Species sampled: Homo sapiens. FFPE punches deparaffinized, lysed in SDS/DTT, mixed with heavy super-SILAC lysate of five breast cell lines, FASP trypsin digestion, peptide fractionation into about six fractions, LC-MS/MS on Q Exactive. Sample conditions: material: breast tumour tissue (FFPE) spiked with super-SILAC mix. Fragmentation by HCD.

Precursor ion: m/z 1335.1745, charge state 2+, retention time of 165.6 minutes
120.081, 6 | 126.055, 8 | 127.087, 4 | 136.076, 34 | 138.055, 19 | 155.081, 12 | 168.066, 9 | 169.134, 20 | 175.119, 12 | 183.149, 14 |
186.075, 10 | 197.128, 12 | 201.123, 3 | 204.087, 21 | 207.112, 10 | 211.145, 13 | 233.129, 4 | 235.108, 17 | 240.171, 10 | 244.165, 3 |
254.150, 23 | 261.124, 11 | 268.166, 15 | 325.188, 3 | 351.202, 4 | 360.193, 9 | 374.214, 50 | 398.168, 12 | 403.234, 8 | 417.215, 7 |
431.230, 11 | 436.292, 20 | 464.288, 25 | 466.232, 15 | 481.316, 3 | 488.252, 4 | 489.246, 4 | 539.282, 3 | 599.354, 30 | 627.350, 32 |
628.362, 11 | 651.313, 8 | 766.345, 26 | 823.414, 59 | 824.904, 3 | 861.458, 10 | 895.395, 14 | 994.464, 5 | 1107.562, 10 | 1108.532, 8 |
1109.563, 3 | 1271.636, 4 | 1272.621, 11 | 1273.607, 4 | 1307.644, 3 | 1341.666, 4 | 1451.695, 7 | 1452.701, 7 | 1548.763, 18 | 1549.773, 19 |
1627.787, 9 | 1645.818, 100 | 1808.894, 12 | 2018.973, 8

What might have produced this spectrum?
AYYPVGPIYPPGSTVLVEGGYDAGAR
ID confidence: 0.99

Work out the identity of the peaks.
  1645.818 y17
  823.414 y17++
  374.214 y4
  136.076 imm Y
  627.350 PVGPIY internal
  766.345 y8
  464.288 PVGPI internal
  254.150 PVG internal
  169.134 PV-CO internal
  1549.773 y16 isotope
  1548.763 y16
  235.108 b2
  268.166 GPI internal
  183.149 PI-CO internal
  895.395 y9
  211.145 PI internal
  155.081 GP internal
  1808.894 y18
  197.128 PV internal
  398.168 b3
  175.119 y1
  431.230 GPIY internal
  261.124 YP internal
  207.112 a2
  861.458 b8
  1107.562 y11
  1627.787 y17-H2O
  360.193 YPV internal
  651.313 b6
  1452.701 y15 isotope
  1451.695 y15
  417.215 YPVG internal
  994.464 y10
  233.129 YP-CO internal
  127.087 GP-CO internal
  489.246 y5
  351.202 PVGP internal
  1307.644 y13
  201.123 TV internal
  539.282 PPGSTV internal

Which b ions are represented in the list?
b2, b3, b6 and b8.